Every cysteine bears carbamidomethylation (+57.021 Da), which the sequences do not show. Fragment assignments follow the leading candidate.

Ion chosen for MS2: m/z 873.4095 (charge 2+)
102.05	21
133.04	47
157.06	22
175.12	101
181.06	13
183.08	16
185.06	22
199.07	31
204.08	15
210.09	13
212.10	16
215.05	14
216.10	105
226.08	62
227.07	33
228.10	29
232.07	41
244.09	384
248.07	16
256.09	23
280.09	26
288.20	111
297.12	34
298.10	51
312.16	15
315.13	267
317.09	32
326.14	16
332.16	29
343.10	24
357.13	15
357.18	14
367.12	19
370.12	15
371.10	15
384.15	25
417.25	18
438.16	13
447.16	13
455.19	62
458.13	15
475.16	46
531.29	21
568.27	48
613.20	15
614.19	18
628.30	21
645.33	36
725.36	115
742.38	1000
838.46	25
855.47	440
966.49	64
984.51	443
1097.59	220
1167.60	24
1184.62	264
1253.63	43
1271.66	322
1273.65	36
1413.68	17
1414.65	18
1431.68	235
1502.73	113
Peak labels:
mz,ion
175.12,y(1) +R
288.20,y(2) +I
417.25,y(3) +E
531.29,y(4) +N
645.33,y(5) +N
742.38,y(6) +P
855.47,y(7) +L
984.51,y(8) +E
1097.59,y(9) +L
1184.62,y(10) +S
1271.66,y(11) +S
1431.68,y(12) +C
1502.73,y(13) +A
244.09,b(2) +NE
315.13,b(3) +A
475.16,b(4) +C
628.30,y(5)-NH3
725.36,y(6)-NH3
966.49,y(8)-H2O
1167.60,y(10)-NH3
1413.68,y(12)-H2O
1414.65,y(12)-NH3
226.08,b(2)-H2O
227.07,b(2)-NH3
297.12,b(3)-H2O
298.10,b(3)-NH3
458.13,b(4)-NH3
216.10,a(2)
447.16,a(4)
204.08,int AC-CO
212.10,int PN
232.07,int AC
248.07,int CS
326.14,int PNN
357.18,int NEI
455.19,int PNNE
568.27,int PNNEI
102.05,imm(E)
133.04,imm(C(cam))
Best match: NEACSSLELPNNEIR 99%
PTMs: only the fixed ones
Elemental formula: C70H116N22O28S
Monoisotopic mass: 1744.8050 Da
Matched intensity: 90%
Bonds covered: 13 of 14
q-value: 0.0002
Observed mass: 1744.804 Da

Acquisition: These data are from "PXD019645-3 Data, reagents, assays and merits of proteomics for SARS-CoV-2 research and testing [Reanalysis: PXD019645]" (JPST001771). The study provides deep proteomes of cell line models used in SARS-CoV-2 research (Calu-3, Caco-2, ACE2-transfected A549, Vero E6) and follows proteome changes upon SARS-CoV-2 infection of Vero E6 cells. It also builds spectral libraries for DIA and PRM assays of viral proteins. Recorded for this sample: material: cells. Digestion of the proteins employed trypsin. MS/MS acquired on Orbitrap Fusion Lumos.